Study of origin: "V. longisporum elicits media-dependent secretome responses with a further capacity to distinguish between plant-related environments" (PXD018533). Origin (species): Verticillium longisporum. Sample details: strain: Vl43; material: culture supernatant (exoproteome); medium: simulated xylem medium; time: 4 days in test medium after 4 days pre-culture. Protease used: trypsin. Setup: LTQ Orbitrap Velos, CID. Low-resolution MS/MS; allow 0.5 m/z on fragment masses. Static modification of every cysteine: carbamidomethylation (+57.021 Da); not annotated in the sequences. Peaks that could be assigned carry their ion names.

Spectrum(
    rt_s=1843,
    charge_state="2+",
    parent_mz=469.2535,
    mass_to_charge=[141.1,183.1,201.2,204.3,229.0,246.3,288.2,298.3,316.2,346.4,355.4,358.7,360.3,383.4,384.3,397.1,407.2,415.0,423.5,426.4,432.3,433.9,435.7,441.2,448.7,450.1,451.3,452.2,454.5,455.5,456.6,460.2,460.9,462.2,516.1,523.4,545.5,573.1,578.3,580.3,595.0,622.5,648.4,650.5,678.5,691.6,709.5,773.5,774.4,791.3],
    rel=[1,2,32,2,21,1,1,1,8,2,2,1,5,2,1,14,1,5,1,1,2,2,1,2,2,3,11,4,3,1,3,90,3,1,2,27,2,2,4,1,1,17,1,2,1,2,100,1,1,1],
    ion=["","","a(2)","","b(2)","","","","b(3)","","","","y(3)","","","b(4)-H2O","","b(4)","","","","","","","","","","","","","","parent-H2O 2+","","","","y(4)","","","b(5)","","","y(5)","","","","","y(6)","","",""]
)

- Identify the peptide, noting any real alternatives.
  DLSVYNVK, firm, 99%

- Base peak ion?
  The ion y(6) accounts for m/z 709.5: the last 6 residues (SVYNVK), charge 1+.